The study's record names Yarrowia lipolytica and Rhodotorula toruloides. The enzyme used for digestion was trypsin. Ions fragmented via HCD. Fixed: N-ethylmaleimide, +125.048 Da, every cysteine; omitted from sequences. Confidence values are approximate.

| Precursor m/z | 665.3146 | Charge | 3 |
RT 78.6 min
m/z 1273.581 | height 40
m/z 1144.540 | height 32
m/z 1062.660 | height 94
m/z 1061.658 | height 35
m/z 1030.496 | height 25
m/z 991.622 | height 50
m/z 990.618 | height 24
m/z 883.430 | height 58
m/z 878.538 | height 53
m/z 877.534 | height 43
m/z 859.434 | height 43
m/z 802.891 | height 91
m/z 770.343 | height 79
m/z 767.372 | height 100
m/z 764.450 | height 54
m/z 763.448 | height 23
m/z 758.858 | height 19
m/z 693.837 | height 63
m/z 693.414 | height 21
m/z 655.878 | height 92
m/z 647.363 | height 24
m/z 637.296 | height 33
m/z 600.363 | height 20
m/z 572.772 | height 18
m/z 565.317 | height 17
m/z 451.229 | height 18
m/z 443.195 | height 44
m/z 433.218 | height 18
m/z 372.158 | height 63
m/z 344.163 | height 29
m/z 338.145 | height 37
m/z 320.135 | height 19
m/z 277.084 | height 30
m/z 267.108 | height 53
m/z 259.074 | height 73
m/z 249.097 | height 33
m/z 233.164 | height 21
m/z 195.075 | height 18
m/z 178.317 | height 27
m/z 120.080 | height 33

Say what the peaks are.
770.34  y(6)
883.43  y(7)
1030.50  y(8)
1144.54  y(9)
572.77  y(9)++
1273.58  y(10)
637.30  y(10)++
693.84  y(11)++
767.37  y(12)++
802.89  y(13)++
859.43  y(14)++
277.08  b(2)
758.86  y(12)-NH3++
259.07  b(2)-H2O
372.16  b(3)-H2O
443.20  b(4)-H2O
249.10  EH-H2O internal
267.11  EH internal
120.08  imm F

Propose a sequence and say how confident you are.
EM[Oxidation]IAFIENFINNEEHK
How sure: very high, 99%